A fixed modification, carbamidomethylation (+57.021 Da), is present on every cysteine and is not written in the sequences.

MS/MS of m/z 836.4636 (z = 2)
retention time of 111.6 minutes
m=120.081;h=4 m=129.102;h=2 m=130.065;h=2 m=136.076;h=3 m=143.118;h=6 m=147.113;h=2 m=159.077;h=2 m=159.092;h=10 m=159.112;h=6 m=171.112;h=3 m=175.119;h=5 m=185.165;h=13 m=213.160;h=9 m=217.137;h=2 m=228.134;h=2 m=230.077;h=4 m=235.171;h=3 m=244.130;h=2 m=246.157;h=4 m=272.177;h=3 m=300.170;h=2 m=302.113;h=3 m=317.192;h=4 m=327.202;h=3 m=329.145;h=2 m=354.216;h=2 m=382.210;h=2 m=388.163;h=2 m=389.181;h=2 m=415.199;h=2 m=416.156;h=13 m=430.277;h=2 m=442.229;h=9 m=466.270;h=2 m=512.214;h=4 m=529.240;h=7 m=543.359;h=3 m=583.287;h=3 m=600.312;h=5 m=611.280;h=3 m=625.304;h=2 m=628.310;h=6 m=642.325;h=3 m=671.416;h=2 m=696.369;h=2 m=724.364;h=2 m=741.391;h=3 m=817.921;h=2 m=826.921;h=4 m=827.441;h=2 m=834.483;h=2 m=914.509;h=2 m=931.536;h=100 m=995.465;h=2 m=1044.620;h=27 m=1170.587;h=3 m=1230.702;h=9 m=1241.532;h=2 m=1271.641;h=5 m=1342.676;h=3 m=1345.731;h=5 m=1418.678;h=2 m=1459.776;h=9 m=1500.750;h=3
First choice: LVNDWLPYQLLAAR - 99%
Mods: none
Molecular formula: C79H122N20O20
Monoisotopic mass: 1670.9144 Da
Error: -1.1 ppm
Intensity explained: 77%
Stretches of unproven order: L1-V2
Assigned peaks: imm(Y) (136.08) | imm(W) (159.09) | y1 (175.12) | a2 (185.17) | b2 (213.16) | int. ND (230.08) | y2 (246.16) | y3-17 (300.17) | int. DW (302.11) | y3 (317.19) | b3 (327.20) | int. VND (329.15) | int. PYQ (389.18) | int. DWL (415.20) | int. NDW (416.16) | y4 (430.28) | b4 (442.23) | y8^2+ (466.27) | int. NDWL (529.24) | y5 (543.36) | a5 (600.31) | b5-17 (611.28) | b5 (628.31) | y6 (671.42) | b6-17 (724.36) | b6 (741.39) | y7 (834.48) | y8-17 (914.51) | y8 (931.54) | y9 (1044.62) | y10 (1230.70) | y11 (1345.73) | y12 (1459.78)

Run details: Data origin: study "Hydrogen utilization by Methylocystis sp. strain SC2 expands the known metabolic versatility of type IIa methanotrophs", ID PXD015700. Taxon: Methylocystis hydrogenophila. Cell pellets lysed by sonication in 2% sodium deoxycholate with TCEP at 95 °C, alkylated with iodoacetamide, digested with LysC and trypsin, SDC removed with TFA, C18 desalted; label-free LC-MS/MS on Q Exactive. The sample: strain: SC2; material: cells. The sample was digested using trypsin. Instrument: Q Exactive.